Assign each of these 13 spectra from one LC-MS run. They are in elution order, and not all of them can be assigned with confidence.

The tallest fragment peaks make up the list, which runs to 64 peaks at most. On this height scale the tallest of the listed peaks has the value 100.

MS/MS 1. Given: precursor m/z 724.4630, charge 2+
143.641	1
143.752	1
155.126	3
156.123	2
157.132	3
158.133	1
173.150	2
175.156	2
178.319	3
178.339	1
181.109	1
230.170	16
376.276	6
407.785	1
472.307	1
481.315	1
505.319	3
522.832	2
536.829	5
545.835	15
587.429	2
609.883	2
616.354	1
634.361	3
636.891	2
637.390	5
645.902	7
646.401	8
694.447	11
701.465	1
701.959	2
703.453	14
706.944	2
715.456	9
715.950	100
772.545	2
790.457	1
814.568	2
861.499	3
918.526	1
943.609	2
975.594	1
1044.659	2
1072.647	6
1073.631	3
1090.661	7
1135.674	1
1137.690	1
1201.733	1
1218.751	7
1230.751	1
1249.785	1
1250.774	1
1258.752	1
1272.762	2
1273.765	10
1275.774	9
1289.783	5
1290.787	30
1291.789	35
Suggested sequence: unidentified

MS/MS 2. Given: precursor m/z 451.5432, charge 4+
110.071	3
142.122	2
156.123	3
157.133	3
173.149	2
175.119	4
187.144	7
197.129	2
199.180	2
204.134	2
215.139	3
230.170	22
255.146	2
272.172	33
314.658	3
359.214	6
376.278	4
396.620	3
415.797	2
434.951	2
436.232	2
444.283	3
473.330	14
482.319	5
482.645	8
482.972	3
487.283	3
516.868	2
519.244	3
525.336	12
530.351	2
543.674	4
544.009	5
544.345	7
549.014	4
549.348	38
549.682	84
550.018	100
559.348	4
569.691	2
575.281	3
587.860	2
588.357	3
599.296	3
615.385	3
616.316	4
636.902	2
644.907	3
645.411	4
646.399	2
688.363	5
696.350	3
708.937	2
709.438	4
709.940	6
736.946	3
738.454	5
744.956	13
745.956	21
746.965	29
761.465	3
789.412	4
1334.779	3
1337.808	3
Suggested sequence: [TMT6plex]-EQEK[TMT6plex]K[TMT6plex]PK[TMT6plex] - leaning
Peak assignments:
230.170	cleaved tag
359.214	b1
376.278	y1
396.620	y4 3+
415.797	y3 2+
444.283	b5 3+
473.330	y2
482.319	y6 3+
616.316	b3

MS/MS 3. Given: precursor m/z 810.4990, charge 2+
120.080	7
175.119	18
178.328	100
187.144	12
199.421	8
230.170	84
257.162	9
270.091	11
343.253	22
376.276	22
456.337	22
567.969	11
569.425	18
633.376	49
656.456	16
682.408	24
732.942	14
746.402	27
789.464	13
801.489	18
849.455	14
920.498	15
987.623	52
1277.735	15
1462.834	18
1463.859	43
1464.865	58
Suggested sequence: [TMT6plex]-LK[TMT6plex]ATDQEK[TMT6plex] - fairly confident
Calculated mass: 1618.9863 Da; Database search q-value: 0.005
Peak assignments:
230.170	cleaved tag
343.253	b1
376.276	y1
633.376	y3
801.489	precursor-H2O 2+
849.455	y5
920.498	y6
987.623	b5
1277.735	y7

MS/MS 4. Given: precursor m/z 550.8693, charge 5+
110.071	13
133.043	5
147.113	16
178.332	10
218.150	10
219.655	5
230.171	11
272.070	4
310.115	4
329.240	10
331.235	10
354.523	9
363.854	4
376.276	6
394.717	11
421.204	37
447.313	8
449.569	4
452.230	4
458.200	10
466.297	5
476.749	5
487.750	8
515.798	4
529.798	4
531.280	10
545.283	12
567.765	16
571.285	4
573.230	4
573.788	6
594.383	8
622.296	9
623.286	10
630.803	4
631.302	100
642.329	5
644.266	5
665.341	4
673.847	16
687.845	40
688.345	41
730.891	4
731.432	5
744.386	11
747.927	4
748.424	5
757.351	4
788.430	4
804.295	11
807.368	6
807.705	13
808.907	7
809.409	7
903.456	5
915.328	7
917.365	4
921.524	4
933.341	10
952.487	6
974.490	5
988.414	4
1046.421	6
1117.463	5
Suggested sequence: no confident match

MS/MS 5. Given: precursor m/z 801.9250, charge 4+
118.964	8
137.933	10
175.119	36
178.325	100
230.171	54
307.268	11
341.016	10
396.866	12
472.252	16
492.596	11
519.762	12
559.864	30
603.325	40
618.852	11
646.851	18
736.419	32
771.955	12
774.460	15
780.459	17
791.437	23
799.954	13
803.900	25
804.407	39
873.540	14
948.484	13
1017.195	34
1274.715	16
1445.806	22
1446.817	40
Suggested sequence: [TMT6plex]-EK[TMT6plex]GSETDSAQDQPVK[TMT6plex]MNSLPAER - fairly confident
Calculated mass: 3203.6701 Da; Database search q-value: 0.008
Peak assignments:
175.119	y1
230.171	cleaved tag
472.252	y4
603.325	b7 2+
646.851	b8 2+
791.437	y12-NH3 2+
799.954	y12 2+
803.900	b11 2+
804.407	b11 2+ isotope
948.484	y15-NH3 2+
1274.715	y9

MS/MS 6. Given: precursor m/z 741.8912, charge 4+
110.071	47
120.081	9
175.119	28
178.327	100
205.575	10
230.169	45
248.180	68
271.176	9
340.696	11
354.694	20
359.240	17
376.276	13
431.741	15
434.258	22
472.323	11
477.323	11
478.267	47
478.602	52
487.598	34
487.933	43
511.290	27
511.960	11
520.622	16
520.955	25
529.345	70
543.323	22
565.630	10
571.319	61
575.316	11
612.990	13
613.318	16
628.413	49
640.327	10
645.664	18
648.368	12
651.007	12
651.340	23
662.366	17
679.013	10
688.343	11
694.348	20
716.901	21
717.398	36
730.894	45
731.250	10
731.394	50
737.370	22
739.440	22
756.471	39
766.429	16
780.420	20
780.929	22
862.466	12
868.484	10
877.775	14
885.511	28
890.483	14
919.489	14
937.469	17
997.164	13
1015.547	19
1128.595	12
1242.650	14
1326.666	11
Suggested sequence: no reliable match

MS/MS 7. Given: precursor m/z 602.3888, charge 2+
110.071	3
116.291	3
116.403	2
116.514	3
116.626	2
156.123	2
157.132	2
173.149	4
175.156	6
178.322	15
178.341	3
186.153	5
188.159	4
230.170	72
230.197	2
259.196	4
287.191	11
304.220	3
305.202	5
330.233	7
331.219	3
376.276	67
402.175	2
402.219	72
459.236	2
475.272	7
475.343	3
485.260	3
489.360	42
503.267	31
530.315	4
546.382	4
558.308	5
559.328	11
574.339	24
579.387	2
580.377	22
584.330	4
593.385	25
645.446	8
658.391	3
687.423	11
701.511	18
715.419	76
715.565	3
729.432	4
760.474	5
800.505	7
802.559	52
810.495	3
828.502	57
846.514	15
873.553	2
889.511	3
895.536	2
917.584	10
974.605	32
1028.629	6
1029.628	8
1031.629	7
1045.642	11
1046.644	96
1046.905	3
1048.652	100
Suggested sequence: not identified
Several fragments fit a peptide of similar m/z: [TMT6plex]-GDTVLLK[TMT6plex] (2+, m/z 602.39): y1 376.276, b2 402.219, y2 489.360, b3 503.267, y4 701.511, b5 715.419, y5 802.559, b6 828.502, y6 917.584

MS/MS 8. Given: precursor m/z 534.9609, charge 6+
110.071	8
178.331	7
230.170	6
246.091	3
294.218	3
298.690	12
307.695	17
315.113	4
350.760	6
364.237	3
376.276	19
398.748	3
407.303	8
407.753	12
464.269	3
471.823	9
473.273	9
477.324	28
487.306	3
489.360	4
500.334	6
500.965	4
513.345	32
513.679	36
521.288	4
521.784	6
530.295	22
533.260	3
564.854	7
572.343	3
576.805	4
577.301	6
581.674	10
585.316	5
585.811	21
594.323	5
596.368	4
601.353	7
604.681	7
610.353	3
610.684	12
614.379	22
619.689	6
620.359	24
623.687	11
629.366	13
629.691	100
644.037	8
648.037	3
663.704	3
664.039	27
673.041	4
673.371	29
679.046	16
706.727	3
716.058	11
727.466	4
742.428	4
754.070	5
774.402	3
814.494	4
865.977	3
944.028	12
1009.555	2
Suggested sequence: [TMT6plex]-K[TMT6plex]LLEGEESRLESGMQNMSIHTK[TMT6plex] - confident
Calculated mass: 3203.7251 Da; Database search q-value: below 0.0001
Peak assignments:
110.071	H immonium
230.170	cleaved tag
246.091	int. NM
294.218	b1 2+
298.690	y3-H2O 2+
307.695	y3 2+
350.760	b2 2+
364.237	y4 2+
376.276	y1
398.748	y5-H2O 2+
407.303	b3 2+
407.753	y5 2+
464.269	y6-H2O 2+
471.823	b4 2+
473.273	y6 2+
477.324	y2
500.334	b5 2+
500.965	b9 3+
521.288	y7-H2O 2+
521.784	y7-NH3 2+
530.295	y7 2+
564.854	b6 2+
581.674	b11 3+
585.316	y8-H2O 2+
585.811	y8-NH3 2+
594.323	y8 2+
596.368	y3-H2O
610.684	b12 3+
614.379	y3
629.691	b13 3+
673.371	b14 3+
716.058	b15 3+
727.466	y4
742.428	b9-NH3 2+
754.070	b16 3+
814.494	y5
944.028	b13 2+
1009.555	b14 2+

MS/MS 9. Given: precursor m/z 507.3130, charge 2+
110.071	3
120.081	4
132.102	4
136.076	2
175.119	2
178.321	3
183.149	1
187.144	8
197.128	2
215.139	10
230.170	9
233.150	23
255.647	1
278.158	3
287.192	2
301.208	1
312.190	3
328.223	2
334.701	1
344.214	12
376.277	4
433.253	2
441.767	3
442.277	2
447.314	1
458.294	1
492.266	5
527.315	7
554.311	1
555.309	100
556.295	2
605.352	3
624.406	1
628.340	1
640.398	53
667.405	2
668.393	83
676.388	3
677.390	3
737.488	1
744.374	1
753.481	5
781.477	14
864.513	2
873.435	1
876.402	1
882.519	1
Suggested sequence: no reliable match

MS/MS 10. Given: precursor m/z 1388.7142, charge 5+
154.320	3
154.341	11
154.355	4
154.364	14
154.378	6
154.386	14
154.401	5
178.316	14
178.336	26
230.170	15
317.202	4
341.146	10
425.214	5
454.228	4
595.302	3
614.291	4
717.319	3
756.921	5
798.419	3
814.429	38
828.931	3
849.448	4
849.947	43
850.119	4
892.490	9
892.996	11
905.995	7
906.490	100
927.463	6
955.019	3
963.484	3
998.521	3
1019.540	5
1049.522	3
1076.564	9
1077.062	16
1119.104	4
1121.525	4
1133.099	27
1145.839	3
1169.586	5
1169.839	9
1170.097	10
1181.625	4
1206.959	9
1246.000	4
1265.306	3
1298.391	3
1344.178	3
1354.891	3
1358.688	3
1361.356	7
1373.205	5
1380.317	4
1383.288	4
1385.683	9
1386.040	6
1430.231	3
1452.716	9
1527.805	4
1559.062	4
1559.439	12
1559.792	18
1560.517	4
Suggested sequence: unknown

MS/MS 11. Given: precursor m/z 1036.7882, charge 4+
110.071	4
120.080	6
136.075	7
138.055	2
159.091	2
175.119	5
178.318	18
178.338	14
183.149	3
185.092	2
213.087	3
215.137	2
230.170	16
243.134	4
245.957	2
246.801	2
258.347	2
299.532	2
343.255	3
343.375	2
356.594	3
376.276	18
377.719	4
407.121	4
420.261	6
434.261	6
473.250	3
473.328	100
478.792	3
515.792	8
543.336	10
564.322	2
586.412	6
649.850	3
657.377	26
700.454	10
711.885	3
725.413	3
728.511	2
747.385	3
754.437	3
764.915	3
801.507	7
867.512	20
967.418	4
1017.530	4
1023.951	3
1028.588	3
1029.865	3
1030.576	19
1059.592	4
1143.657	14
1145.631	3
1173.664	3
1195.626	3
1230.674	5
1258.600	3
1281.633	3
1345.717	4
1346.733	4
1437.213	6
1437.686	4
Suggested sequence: no peptide assigned

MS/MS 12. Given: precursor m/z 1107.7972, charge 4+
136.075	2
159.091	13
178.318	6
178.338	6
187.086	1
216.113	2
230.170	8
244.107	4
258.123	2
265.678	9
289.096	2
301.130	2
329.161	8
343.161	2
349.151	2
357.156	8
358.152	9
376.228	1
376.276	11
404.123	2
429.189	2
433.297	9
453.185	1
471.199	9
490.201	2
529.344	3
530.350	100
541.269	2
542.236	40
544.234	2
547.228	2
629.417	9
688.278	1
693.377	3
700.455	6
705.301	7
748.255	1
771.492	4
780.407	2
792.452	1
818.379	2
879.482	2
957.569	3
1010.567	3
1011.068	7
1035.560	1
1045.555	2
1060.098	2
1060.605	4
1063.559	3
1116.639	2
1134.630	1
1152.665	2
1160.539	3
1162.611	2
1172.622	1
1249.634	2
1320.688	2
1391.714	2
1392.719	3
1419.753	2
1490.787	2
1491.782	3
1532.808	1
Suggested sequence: [Acetyl]-AGWNAYIDNLM[Oxidation]ADGTC[Carbamidomethyl]QDAAIVGYK[TMT6plex]DSPSVWAAVPGK[TMT6plex] - fairly confident
Calculated mass: 4427.1608 Da; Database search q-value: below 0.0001
Peak assignments:
136.075	Y immonium
159.091	W immonium
216.113	int. GW-CO
230.170	cleaved tag
244.107	int. GW
258.123	int. WA
265.678	y3 2+
289.096	int. C[Carbamidomethyl]Q
301.130	int. WN
329.161	a3
343.161	int. IDN
349.151	int. NAY
357.156	b3
358.152	int. GWN
376.276	y1
404.123	int. C[Carbamidomethyl]QD
429.189	int. GWNA
433.297	y2
453.185	b4-H2O
471.199	b4
530.350	y3
542.236	b5
629.417	y4
688.278	b6-NH3
693.377	int. GYK[TMT6plex]D
700.455	y5
705.301	b6
771.492	y6
818.379	b7
957.569	y7
1010.567	y15 2+
1011.068	y15 2+ isotope
1060.098	y16 2+
1060.605	y16 2+ isotope
1116.639	y17 2+
1160.539	b10

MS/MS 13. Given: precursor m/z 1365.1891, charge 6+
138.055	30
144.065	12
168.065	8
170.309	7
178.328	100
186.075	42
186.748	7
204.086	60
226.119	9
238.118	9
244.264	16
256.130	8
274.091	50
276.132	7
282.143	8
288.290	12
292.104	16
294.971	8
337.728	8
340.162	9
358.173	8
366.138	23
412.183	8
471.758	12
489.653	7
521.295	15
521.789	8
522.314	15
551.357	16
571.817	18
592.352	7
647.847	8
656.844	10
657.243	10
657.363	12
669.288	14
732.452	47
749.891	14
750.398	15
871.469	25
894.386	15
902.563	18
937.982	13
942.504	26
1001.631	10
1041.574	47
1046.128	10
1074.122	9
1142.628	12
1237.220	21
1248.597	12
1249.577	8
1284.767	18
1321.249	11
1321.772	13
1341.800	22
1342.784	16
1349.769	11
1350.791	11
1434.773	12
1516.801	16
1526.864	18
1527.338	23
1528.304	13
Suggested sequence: no reliable match

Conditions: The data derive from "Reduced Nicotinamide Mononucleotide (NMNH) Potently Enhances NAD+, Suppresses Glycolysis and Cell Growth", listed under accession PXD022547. Species sampled: Homo sapiens. Sample conditions: material: cultured cells. The proteins had been digested by trypsin. Fragment spectra were generated by HCD and measured on Orbitrap Fusion Lumos.